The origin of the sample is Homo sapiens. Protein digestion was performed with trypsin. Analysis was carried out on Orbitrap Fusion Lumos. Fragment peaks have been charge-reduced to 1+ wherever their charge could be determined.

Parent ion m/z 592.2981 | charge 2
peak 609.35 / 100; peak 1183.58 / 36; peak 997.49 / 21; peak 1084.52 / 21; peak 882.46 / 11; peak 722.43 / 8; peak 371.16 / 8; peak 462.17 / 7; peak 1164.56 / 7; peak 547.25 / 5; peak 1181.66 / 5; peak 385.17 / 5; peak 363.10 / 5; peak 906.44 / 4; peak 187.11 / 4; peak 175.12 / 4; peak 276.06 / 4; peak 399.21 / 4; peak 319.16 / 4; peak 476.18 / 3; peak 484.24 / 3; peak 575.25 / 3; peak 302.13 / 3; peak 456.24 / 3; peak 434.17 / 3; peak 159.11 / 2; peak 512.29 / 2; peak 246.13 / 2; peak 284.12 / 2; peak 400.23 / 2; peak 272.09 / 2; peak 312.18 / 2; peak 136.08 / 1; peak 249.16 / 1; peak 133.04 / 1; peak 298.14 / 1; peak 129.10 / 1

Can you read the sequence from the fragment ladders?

The neutral mass calculated from the precursor m/z 592.2981 and charge 2+ is 1182.582 Da.

With water plus a proton (19.018) as the starting point, the y ladder from the C-terminus reads:
y1 175.12: +156.10 = R
y2 312.18: +137.06 = H
y3 399.21: +87.03 = S
y4 512.29: +113.08 = L/I
y5 609.35: +97.06 = P
y6 722.43: +113.08 = L/I
y7 882.46: +160.03 = C(+57.02)
y8 997.49: +115.03 = D
y9 1084.52: +87.03 = S
The gap from the last y ion to the whole peptide (MH+) is 99.07, which corresponds to V

From a start of one proton (1.007), the b ions read from the N-terminal end:
b2 187.11: +186.10 = a gap consistent with S + V
b3 302.13: +115.02 = D
b4 462.17: +160.04 = C(+57.02)
b5 575.25: +113.08 = L/I

The spectrum is assigned to VSDC[Carbamidomethyl]IPLSHR, calculated mass 1182.582 Da. Note that the steps do not separate L from I.

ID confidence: near certain
Peak labels:
imm(C(cam)): 133.04
a2: 159.11
y1: 175.12
b2: 187.11
int. DC[Carbamidomethyl]: 276.06
b3-H2O: 284.12
b3: 302.13
y2: 312.18
int. SDC[Carbamidomethyl]: 363.10
y3: 399.21
a4: 434.17
b4: 462.17
int. SDC[Carbamidomethyl]I: 476.18
y4: 512.29
a5: 547.25
b5: 575.25
y5: 609.35
y6: 722.43
y7: 882.46
y8: 997.49
y9: 1084.52
prec: 1183.58